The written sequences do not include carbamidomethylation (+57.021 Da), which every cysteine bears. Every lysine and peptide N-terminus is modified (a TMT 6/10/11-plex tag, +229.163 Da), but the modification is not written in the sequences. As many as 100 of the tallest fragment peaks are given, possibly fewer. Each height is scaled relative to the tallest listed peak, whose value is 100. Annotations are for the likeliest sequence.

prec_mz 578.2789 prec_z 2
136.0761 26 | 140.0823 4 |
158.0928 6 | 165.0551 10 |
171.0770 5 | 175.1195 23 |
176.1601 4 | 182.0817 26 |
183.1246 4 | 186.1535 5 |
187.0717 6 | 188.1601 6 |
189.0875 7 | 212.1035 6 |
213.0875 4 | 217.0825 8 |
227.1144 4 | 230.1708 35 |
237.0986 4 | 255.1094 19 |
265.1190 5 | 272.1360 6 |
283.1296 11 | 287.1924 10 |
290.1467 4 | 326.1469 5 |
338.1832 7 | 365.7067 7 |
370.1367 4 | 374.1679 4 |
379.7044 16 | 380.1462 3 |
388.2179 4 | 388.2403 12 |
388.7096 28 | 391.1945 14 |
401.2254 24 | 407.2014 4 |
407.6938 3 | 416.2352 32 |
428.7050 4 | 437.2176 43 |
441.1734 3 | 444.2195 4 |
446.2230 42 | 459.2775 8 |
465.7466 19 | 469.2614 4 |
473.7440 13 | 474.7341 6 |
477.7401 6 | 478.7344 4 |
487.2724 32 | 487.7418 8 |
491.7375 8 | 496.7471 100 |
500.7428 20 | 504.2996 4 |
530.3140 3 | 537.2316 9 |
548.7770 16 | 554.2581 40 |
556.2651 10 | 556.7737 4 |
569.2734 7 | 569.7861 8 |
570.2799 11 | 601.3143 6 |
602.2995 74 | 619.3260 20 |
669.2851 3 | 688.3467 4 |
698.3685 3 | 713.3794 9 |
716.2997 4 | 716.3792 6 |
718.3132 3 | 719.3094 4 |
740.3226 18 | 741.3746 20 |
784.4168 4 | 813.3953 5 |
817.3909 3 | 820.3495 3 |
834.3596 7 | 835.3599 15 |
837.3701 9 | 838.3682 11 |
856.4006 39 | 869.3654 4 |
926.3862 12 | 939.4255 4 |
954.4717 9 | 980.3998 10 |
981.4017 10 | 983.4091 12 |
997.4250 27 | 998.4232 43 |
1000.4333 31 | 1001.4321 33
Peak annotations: 182.0817 [y1 +Y], 283.1296 [y2 +T], 554.2581 [y4 +RD], 669.2851 [y5 +D], 740.3226 [y6 +A], 869.3654 [y7 +E], 287.1924 [b1 +G], 416.2352 [b2 +E], 487.2724 [b3 +A], 602.2995 [b4 +D], 379.7044 [b5++ +R], 437.2176 [b6++ +D], 487.7418 [b7++ +T], 265.1190 [y2-H2O], 380.1462 [y3-H2O], 537.2316 [y4-NH3], 469.2614 [b3-H2O], 741.3746 [b5-NH3], 856.4006 [b6-NH3], 428.7050 [b6-NH3++], 478.7344 [b7-H2O++], 388.2403 [a2], 459.2775 [a3], 569.2734 [precursor-H2O++], 136.0761 [imm Y], 230.1708 [whole tag]
Proposed sequence: GEADRDTY
Estimated probability: 99%
Next best: none
Error: +2.2 ppm
Explained intensity: 37%
Backbone bonds with an ion: 7 of 7
Neutral mass: 1154.543 Da
Cleavage: one end was not made by the enzyme
Residues the ladder does not order: none

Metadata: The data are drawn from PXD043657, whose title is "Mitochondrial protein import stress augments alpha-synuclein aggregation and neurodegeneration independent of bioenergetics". The sample was taken from Mus musculus. Experimental condition: material: spinal cord, Triton X-100 insoluble fraction; extract: 0.5% Triton X-100 insoluble fraction. The protease here was trypsin. Which instrument? Orbitrap Fusion Lumos.